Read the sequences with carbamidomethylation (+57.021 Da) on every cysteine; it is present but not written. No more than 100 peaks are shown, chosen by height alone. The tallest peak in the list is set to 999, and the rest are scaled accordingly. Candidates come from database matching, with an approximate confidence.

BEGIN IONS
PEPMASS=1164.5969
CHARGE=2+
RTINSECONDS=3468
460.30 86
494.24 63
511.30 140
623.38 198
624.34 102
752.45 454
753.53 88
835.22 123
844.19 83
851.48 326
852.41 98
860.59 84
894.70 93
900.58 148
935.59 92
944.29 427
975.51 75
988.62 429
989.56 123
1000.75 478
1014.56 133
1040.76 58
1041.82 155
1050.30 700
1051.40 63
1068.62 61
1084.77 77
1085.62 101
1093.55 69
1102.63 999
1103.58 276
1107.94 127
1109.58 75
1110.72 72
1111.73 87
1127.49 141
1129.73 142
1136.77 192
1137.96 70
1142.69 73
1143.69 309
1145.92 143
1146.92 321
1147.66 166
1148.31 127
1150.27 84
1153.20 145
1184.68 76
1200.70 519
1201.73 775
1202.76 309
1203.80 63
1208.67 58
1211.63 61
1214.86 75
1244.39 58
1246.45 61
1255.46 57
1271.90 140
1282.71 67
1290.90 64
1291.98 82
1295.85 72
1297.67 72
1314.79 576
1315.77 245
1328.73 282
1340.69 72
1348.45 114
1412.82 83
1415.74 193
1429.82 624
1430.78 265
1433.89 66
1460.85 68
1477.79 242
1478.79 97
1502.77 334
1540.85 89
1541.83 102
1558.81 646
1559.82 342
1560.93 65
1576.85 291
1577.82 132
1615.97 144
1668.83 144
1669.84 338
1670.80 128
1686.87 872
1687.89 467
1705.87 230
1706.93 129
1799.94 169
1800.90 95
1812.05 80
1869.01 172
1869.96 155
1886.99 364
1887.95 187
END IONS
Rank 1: NDVLSIQEDIVNHVEYTLAR (0.99)
Monoisotopic mass: 2327.1757 Da
Matched intensity: 69%
Bonds covered: 15 of 19
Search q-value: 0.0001
Precursor neutral mass: 2327.179 Da
Marked peaks:
y4+	460.30
b5-H2O+	511.30
y5+	623.38
y6+	752.45
y14++	844.19
y7+	851.48
y7+ iso1	852.41
y15++	900.58
y16++	944.29
y8+	988.62
y8+ iso1	989.56
y17++	1000.75
b9+	1014.56
y18++	1050.30
y9-NH3+	1085.62
y9+	1102.63
y9+ iso1	1103.58
b10-H2O+	1109.58
b10+	1127.49
y10-NH3+	1184.68
y10+	1201.73
y10+ iso1	1202.76
b11-H2O+	1208.67
y11-NH3+	1297.67
y11+	1314.79
y11+ iso1	1315.77
b12+	1340.69
y12+	1429.82
y12+ iso1	1430.78
b13-NH3+	1460.85
b13+	1477.79
b13+ iso1	1478.79
y13-H2O+	1540.85
y13-NH3+	1541.83
y13+	1558.81
y13+ iso1	1559.82
b14+	1576.85
b14+ iso1	1577.82
y14-NH3+	1669.84
y14-NH3+ iso1	1670.80
y14+	1686.87
y14+ iso1	1687.89
b15+	1705.87
b15+ iso1	1706.93
y15+	1799.94
y15+ iso1	1800.90
b16+ or y16-H2O+	1869.01
y16+	1886.99
y16+ iso1	1887.95

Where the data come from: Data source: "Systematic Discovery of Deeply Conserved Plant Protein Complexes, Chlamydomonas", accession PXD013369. The sample material stems from Chlamydomonas reinhardtii. Recorded for this sample: run type: fraction series; material: whole cells; fraction: 50. The proteins underwent trypsin digestion. Fragmentation | CID. Expect fragment mass errors of up to 0.5 m/z.